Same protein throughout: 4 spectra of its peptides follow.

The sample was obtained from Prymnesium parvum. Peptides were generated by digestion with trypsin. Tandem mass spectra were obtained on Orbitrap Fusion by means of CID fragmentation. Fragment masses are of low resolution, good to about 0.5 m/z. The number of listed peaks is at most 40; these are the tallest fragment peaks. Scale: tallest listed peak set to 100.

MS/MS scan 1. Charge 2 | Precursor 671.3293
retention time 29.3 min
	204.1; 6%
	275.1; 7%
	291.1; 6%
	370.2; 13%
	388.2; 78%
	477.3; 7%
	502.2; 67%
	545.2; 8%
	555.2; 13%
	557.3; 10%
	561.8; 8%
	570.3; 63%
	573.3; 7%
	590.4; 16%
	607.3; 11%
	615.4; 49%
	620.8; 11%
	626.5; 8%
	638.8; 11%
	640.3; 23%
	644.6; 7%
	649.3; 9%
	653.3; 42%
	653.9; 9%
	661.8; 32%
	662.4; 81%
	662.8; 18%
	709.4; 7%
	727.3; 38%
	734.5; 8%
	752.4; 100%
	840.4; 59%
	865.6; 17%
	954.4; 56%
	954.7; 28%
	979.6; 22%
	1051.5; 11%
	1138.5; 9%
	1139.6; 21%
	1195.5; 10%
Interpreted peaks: 204.1 y2 | 291.1 y3 | 388.2 y4 | 502.2 y5 | 615.4 y6 | 752.4 y7 | 865.6 y8 | 979.6 y9 | 1139.6 y10 | 570.3 y10^2 | 620.8 y11^2 | 477.3 b4 | 590.4 b5 | 727.3 b6 | 840.4 b7 | 954.4 b8 | 1051.5 b9 | 1138.5 b10 | 1195.5 b11 | 370.2 y4-H2O | 573.3 b5-NH3 | 709.4 b6-H2O | 662.4 parent-H2O^2
First choice: TTC(cam)NLHINPSGK
P(correct): 99%

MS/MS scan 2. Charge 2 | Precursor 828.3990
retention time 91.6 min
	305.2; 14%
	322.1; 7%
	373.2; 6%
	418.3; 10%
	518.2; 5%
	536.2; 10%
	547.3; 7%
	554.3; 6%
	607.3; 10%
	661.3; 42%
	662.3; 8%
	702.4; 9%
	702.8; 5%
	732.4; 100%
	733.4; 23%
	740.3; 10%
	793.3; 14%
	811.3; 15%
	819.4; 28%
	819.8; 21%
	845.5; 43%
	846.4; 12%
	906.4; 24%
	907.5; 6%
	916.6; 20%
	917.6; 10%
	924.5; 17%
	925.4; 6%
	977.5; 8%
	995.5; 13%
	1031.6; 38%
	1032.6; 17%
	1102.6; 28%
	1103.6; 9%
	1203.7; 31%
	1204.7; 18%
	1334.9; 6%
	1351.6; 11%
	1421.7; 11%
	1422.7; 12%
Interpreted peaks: 305.2 y3 | 418.3 y4 | 547.3 y5 | 661.3 y6 | 732.4 y7 | 845.5 y8 | 916.6 y9 | 1031.6 y10 | 1102.6 y11 | 1203.7 y12 | 1421.7 y14 | 322.1 b3 | 554.3 b5 | 740.3 b7 | 811.3 b8 | 924.5 b9 | 995.5 b10 | 1351.6 b13 | 1422.7 b14 | 702.4 y14-H2O^2 | 536.2 b5-H2O | 607.3 b6-H2O | 793.3 b8-H2O | 906.4 b9-H2O | 977.5 b10-H2O | 819.4 parent-H2O^2 | 662.3 y6 iso1 | 733.4 y7 iso1 | 846.4 y8 iso1 | 907.5 b9-H2O iso1 | 917.6 y9 iso1 | 925.4 b9 iso1 | 1032.6 y10 iso1 | 1103.6 y11 iso1 | 1204.7 y12 iso1
First choice: YASMTADAIANELASK
P(correct): 99%

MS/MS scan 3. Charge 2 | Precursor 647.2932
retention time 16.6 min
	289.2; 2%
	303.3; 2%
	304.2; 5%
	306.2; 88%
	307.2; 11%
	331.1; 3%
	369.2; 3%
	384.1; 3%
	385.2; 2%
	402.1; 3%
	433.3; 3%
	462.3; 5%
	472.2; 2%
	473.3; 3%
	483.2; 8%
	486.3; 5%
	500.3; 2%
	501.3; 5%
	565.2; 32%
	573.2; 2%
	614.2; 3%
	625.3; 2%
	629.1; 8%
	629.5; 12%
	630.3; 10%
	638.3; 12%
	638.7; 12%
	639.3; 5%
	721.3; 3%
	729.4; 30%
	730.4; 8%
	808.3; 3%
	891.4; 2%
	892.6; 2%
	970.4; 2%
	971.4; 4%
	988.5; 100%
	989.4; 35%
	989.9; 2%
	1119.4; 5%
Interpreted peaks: 306.2 y2 | 565.2 y5 | 808.3 y7 | 486.3 b4 | 614.2 b5 | 729.4 b6 | 988.5 b9 | 970.4 b9-H2O | 971.4 b9-NH3 | 638.3 parent-H2O^2 | 730.4 b6 iso1 | 989.4 b9 iso1
First choice: RTVEQDGSDMR
P(correct): 99%

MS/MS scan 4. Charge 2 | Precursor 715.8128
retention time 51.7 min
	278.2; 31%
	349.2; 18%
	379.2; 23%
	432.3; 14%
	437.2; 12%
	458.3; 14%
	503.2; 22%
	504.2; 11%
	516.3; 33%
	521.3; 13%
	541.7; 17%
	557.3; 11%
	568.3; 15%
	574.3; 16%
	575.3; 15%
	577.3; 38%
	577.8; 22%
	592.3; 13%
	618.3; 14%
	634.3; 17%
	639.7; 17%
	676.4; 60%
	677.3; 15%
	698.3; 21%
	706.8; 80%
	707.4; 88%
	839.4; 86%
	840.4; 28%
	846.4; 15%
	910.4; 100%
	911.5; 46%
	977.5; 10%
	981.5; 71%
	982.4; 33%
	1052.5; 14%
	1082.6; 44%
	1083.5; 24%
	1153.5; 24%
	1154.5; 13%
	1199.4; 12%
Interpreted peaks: 379.2 y3 | 516.3 y4 | 676.4 y5 | 839.4 y6 | 910.4 y7 | 981.5 y8 | 1082.6 y9 | 541.7 y9^2 | 1153.5 y10 | 577.3 y10^2 | 634.3 y11^2 | 278.2 b2 | 349.2 b3 | 521.3 b5 | 592.3 b6 | 1052.5 b9 | 1199.4 b10 | 568.3 y10-H2O^2 | 432.3 b4-H2O | 503.2 b5-H2O | 574.3 b6-H2O | 706.8 parent-H2O^2 | 677.3 y5 iso1 | 840.4 y6 iso1 | 911.5 y7 iso1 | 982.4 y8 iso1 | 1083.5 y9 iso1 | 1154.5 y10 iso1
First choice: YNATAAYC(cam)HFGR
P(correct): 99%

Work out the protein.
methionine adenosyltransferase (AB1Y20_005107, A0AB34J5M7).

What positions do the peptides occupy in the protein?
RTVEQDGSDMR (223-233), TTCNLHINPSGK (280-291), YNATAAYCHFGR (415-426), YASMTADAIANELASK (448-463).

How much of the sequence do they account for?
The protein has 473 residues and they cover 51 of them (11%).